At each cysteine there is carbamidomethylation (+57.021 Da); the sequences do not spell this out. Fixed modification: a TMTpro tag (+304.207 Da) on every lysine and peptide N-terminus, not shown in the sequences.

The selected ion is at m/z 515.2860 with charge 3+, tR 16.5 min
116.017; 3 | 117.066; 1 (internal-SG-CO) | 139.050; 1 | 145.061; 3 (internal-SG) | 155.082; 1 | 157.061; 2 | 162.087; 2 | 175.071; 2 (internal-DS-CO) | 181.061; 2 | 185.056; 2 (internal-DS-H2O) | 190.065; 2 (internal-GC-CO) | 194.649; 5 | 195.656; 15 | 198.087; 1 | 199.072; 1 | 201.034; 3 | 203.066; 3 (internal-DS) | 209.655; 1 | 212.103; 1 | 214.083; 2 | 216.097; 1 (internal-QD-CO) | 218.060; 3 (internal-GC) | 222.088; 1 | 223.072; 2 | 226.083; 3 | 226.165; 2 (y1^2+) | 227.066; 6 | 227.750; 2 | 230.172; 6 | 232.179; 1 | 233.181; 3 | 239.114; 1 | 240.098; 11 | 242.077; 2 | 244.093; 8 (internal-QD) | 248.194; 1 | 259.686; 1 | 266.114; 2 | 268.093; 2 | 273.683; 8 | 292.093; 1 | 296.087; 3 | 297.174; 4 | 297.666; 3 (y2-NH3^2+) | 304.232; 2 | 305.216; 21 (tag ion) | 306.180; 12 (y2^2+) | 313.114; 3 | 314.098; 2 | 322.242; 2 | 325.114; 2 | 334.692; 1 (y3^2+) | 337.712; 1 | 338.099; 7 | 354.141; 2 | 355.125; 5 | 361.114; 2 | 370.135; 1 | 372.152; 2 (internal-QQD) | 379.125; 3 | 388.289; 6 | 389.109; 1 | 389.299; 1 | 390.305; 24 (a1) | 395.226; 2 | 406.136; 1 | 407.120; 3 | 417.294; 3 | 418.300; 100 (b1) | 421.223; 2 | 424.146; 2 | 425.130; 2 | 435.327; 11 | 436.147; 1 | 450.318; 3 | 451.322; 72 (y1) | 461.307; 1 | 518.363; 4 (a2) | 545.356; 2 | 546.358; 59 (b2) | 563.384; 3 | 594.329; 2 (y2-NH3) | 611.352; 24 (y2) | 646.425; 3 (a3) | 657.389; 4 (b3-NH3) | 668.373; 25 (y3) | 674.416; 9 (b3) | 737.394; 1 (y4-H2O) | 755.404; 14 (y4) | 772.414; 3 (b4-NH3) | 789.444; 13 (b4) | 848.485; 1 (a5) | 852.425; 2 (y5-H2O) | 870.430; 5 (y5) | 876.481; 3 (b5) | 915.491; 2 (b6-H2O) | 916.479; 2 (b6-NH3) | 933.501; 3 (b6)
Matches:
* IQQDSGCK	very strong
Modified residues: only the fixed ones; Formula: C52[13C]14H112N14[15N]4O21S; Calculated monoisotopic mass: 1542.8321 Da; Precursor mass error: +2.6 ppm; Matched intensity: 71%; Bonds covered: 7 of 7; Protein: Far upstream element-binding protein 2 (KHSRP, Q92945); Location: 170-177; Order not shown by the fragments: none

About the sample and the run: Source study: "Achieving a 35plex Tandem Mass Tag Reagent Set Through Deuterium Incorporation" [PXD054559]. Source species: Homo sapiens. Recorded for this sample: material: cells. Protease for the digest: trypsin. Fragmentation type: HCD.